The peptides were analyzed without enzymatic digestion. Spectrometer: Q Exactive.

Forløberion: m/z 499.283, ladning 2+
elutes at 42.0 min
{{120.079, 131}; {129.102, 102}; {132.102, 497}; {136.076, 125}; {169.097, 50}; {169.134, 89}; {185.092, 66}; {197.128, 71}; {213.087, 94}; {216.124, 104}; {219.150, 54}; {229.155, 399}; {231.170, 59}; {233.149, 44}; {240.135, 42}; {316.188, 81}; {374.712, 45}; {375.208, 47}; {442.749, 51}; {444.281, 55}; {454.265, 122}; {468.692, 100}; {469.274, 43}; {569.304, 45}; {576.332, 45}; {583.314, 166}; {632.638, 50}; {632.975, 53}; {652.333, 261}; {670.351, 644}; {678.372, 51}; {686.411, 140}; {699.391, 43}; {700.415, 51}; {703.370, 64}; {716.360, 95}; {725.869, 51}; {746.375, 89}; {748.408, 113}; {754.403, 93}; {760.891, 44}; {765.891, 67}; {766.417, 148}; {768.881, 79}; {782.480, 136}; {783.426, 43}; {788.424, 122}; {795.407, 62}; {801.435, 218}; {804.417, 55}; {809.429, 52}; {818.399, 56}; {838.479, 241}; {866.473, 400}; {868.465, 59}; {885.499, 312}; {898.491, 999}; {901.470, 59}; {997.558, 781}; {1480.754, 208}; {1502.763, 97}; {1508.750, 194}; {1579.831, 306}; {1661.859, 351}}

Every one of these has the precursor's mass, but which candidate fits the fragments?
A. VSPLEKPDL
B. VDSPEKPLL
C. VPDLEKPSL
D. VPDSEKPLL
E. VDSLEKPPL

C - VPDLEKPSL. Matched b and y ions by option: 3 for A, 3 for B, 8 for C, 6 for D and 4 for E.

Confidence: 99%
Assigned peaks: y_1 132.102; a_2 169.134; b_2 197.128; y_3 316.188; y_4 444.281; int PDLEK 583.314; y_6 686.411; y_7-H2O 783.426; y_7 801.435; b_8 866.473; y_8 898.491; precursor 997.558